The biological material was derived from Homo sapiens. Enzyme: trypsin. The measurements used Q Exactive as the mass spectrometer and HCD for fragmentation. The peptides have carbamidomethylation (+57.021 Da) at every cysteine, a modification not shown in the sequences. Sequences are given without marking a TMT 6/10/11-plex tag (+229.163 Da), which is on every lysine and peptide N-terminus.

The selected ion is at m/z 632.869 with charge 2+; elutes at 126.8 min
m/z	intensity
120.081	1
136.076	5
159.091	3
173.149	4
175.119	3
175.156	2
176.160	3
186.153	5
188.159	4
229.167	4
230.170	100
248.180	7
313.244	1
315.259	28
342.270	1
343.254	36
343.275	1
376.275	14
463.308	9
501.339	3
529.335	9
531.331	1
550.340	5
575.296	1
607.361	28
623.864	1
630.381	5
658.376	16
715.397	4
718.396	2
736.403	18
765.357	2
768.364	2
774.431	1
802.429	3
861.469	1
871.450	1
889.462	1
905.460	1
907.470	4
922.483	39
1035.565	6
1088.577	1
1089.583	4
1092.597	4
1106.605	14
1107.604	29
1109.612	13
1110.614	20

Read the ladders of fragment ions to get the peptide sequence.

Precursor (2+) at m/z 632.869: neutral mass 1263.723 Da.

y ladder (C-terminus first), start = water + proton (19.018):
y1 376.275: +357.257 = K(+229.16)
y2 463.308: +87.033 = S
y3 550.340: +87.032 = S
y4 607.361: +57.021 = G
y5 736.403: +129.042 = E
y6 922.483: +186.080 = W
The last y ion falls 342.25 short of MH+, which corresponds to L/I with the terminal +229.16

b fragments, read from the N-terminus, starting with one proton (1.007):
b1 343.254: +342.247 = L/I with the terminal +229.16
b2 529.335: +186.081 = W
b3 658.376: +129.041 = E
b4 715.397: +57.021 = G
b5 802.429: +87.032 = S
b6 889.462: +87.033 = S
Last b ion to MH+ minus water: 357.26 = K(+229.16)

The matched peptide reads IWEGSSK and has a calculated mass of 1263.723 Da. These steps cannot tell L from I.

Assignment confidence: almost certain, 99%
Peak annotations: imm(W) at 159.091 | whole tag at 230.170 | a1 at 315.259 | b1 at 343.254 | y1 at 376.275 | y2 at 463.308 | a2 at 501.339 | b2 at 529.335 | y3 at 550.340 | y4 at 607.361 | prec-H2O^2 at 623.864 | a3 at 630.381 | b3 at 658.376 | b4 at 715.397 | y5-H2O at 718.396 | y5 at 736.403 | a5 at 774.431 | b5 at 802.429 | a6 at 861.469 | b6-H2O at 871.450 | b6 at 889.462 | y6-NH3 at 905.460 | y6 at 922.483